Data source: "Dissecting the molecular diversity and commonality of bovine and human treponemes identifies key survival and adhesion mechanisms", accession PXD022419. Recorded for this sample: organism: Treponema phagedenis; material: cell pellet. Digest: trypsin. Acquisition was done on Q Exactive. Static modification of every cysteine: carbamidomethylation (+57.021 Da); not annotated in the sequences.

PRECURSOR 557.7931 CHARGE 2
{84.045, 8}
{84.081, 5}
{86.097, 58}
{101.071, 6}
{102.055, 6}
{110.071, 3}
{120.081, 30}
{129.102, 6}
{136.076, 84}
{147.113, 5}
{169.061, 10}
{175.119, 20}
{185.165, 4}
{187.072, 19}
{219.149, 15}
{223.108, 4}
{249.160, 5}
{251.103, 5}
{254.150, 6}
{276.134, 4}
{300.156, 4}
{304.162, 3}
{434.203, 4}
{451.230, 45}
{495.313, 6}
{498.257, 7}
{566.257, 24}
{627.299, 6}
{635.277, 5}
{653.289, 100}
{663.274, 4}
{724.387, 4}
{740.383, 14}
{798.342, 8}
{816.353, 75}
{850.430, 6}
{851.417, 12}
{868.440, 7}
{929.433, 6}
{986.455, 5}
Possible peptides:
* VFQLESYTK 99%
PTMs: none
Mass error: +0.9 ppm
Cleavages seen: 5 of 8
Precursor neutral mass: 1113.572 Da
Peak labels:
mz,ion
84.045,Imm-E-H2O
84.081,Imm-K-NH3
86.097,Imm-L/I
101.071,Imm-Q
102.055,Imm-E
120.081,Imm-F
129.102,y1-H2O
136.076,Imm-Y
147.113,y1
219.149,a2
498.257,y4
627.299,y5
740.383,y6
850.430,y7-H2O
851.417,y7-NH3
868.440,y7
Probable second peptide in the scan: EGLYSDFER/2 at m/z 558.25, with y1 175.119, b2 187.072, b3 300.156, y2 304.162, y3 451.230, y4 566.257, y5 653.289, y6 816.353, y7 929.433, y8 986.455